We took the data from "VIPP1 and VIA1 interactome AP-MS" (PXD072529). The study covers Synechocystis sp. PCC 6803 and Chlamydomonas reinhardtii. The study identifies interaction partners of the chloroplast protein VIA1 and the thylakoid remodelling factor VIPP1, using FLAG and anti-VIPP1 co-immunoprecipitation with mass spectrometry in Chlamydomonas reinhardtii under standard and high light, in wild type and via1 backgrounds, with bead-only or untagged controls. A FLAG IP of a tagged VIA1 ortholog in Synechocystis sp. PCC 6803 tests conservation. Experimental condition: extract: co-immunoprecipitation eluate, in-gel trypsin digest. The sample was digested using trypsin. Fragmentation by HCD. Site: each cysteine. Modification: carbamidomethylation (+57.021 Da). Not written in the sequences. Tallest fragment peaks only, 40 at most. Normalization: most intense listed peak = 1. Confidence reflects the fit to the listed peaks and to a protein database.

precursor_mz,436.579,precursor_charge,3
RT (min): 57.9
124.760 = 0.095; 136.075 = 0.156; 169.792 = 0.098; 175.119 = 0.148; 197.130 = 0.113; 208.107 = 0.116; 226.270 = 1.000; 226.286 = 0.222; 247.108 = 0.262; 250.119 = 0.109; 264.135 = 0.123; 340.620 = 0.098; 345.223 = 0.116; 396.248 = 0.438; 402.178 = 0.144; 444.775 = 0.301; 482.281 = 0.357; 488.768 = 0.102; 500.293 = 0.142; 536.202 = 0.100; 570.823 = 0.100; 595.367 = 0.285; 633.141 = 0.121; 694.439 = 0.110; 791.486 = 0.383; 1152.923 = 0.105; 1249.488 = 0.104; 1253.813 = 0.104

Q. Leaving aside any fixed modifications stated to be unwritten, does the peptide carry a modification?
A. No reportable modification.

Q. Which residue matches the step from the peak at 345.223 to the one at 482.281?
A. The interval measures 137.058 and matches histidine (H), residue mass 137.059.

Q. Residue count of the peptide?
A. Its length is 11 residues.

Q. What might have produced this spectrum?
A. QYQPPVIHLGR - 0.99

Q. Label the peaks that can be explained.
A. 396.248 is y7++, 791.486 is y7, 482.281 is y4, 444.775 is y8++, 595.367 is y5, 136.075 is imm(Y), 175.119 is y1, 402.178 is b3-H2O, 500.293 is y9-NH3++, 264.135 is a2, 345.223 is y3, 197.130 is internal-PV, 694.439 is y6

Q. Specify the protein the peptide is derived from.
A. ATP synthase subunit alpha (atpA, Q96550, Chlamydomonas reinhardtii), residues 83 to 93.

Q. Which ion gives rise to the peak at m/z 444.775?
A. m/z 444.775 represents y8++, namely the last 8 residues (PPVIHLGR), charge 2+.

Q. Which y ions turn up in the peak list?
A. y1, y3, y4, y5, y6, y7 and y8.